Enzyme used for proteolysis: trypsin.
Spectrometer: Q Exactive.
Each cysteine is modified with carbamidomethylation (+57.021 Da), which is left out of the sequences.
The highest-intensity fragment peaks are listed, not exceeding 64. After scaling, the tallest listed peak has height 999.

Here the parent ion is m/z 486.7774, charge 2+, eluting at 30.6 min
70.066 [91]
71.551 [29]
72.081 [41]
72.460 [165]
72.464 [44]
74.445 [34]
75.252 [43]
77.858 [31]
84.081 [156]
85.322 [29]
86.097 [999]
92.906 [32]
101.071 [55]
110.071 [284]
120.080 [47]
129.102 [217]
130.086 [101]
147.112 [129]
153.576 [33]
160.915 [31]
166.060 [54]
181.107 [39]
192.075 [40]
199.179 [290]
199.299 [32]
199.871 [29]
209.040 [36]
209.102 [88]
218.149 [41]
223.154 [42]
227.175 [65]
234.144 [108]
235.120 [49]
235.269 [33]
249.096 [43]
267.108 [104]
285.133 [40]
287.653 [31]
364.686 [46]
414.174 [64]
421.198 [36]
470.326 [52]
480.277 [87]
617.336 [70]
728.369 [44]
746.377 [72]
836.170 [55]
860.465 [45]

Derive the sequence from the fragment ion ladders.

Precursor m/z 486.7774, charge 2+, neutral mass 971.540 Da.

Beginning at water plus a proton (19.018), read the y ions from the C-terminus:
y1 147.112: +128.094 = K
y2 234.144: +87.032 = S
y4 480.277: +246.133 = a gap consistent with F + V
y5 617.336: +137.059 = H
y6 746.377: +129.041 = E
Last y ion to whole peptide (MH+): 226.17 = maybe L/I + L/I

So far the sequence reads [226.17]EH[246.133]SK, with masses in place of the unread parts.

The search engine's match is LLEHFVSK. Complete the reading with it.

LL weighs 226.168, for the gap of 226.17.
FV weighs 246.137, for the gap of 246.133.
Total: 971.544 Da calculated, 971.540 Da from the precursor.

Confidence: almost certain
Identified fragments: {"V immonium": 72.08, "K-NH3 immonium": 84.08, "L/I immonium": 86.10, "H immonium": 110.07, "F immonium": 120.08, "y_1-H2O": 129.10, "y_1-NH3": 130.09, "y_1": 147.11, "a_2": 199.18, "b_2": 227.18, "y_2": 234.14, "int(EH-H2O)": 249.10, "int(EH)": 267.11, "int(HF)": 285.13, "y_6-H2O(2+)": 364.69, "int(EHF)": 414.17, "y_4": 480.28, "y_5": 617.34, "y_6-H2O": 728.37, "y_6": 746.38}